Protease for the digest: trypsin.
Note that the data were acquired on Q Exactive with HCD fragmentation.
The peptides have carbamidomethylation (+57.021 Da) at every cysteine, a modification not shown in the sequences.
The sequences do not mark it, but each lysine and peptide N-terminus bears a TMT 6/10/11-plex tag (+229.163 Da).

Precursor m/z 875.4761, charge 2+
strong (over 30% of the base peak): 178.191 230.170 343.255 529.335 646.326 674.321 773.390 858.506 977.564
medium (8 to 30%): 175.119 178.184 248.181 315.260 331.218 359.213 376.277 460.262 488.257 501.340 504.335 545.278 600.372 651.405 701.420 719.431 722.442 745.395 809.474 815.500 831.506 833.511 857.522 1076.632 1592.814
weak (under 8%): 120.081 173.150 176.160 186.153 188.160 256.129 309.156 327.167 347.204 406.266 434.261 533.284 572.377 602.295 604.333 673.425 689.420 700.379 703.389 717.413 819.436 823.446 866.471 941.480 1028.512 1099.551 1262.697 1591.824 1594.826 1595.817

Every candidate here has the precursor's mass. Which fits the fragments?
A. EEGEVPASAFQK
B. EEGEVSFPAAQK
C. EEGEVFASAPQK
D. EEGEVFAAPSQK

Option A.

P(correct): 0.99
Peak labels:
376.277 → y1
504.335 → y2
651.405 → y3
722.442 → y4
809.474 → y5
977.564 → y7
1076.632 → y8
1262.697 → y10
359.213 → b1
488.257 → b2
545.278 → b3
674.321 → b4
773.390 → b5
941.480 → b7
1028.512 → b8
1099.551 → b9
331.218 → a1
460.262 → a2
646.326 → a4
745.395 → a5
866.471 → p-H2O²⁺
256.129 → internal PAS
327.167 → internal PASA
602.295 → internal PASAFQ
120.081 → immonium F
230.170 → tag ion